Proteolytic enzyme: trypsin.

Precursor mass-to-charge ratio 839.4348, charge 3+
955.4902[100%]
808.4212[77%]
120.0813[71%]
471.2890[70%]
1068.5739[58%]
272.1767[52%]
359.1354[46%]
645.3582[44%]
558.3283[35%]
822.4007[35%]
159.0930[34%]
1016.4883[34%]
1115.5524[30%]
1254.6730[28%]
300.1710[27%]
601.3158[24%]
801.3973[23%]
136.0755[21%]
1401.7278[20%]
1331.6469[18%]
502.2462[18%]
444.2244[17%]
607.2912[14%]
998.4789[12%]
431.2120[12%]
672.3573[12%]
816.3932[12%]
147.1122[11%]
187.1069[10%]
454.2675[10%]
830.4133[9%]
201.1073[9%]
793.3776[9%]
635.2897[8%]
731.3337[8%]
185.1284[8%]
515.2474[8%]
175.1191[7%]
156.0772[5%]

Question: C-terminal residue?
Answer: K (lysine).

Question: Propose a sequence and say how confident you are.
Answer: WIMAVAESQVFSVLFYSSPNLK - 99%

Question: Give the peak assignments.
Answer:
120.0813 imm. F
136.0755 imm. Y
147.1122 y1
159.0930 imm. W
187.1069 internal SV
272.1767 a2
300.1710 b2
431.2120 b3
454.2675 y4-17
471.2890 y4
502.2462 b4
558.3283 y5
601.3158 b5
645.3582 y6
672.3573 b6
801.3973 b7
808.4212 y7
955.4902 y8
998.4789 b9-18
1016.4883 b9
1068.5739 y9
1115.5524 b10
1254.6730 y11
1331.6469 b12-18

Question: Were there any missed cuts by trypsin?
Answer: Zero missed sites.

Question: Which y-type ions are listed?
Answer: y1, y4, y5, y6, y7, y8, y9 and y11.

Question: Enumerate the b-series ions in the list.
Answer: b2, b3, b4, b5, b6, b7, b9 and b10.